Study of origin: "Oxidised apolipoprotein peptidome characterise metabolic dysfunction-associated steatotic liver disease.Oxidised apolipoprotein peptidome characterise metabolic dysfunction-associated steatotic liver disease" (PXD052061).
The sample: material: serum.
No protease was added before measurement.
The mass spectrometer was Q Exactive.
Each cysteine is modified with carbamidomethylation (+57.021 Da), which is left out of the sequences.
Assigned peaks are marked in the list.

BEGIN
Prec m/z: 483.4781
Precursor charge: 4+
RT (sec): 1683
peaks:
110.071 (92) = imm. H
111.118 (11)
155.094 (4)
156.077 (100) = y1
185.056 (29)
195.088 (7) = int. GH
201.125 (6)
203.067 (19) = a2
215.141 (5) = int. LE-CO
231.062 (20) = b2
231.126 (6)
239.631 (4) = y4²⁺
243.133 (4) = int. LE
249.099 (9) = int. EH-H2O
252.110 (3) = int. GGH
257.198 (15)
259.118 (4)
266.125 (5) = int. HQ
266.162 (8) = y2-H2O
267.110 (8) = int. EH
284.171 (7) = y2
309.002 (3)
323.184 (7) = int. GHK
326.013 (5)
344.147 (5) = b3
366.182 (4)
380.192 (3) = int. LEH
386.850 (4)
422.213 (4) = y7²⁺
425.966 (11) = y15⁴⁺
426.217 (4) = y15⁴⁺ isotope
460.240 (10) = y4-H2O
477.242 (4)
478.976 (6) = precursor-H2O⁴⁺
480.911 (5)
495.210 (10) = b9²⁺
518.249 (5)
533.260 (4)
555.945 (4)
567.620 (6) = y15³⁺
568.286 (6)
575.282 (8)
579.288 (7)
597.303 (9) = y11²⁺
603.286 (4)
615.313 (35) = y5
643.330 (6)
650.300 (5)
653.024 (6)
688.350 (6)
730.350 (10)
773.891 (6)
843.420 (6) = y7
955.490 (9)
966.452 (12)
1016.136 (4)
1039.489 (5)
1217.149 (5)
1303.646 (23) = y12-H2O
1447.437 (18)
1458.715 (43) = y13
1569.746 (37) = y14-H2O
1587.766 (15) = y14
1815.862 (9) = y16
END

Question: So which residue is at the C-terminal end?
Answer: Histidine, written H.

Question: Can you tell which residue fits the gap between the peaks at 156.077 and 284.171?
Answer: Difference 128.094, in line with lysine (K) (residue mass 128.095).

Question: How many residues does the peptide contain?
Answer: The peptide has 17 residues.

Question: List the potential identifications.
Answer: DDLEHQGGHVLDHGHKH - 99%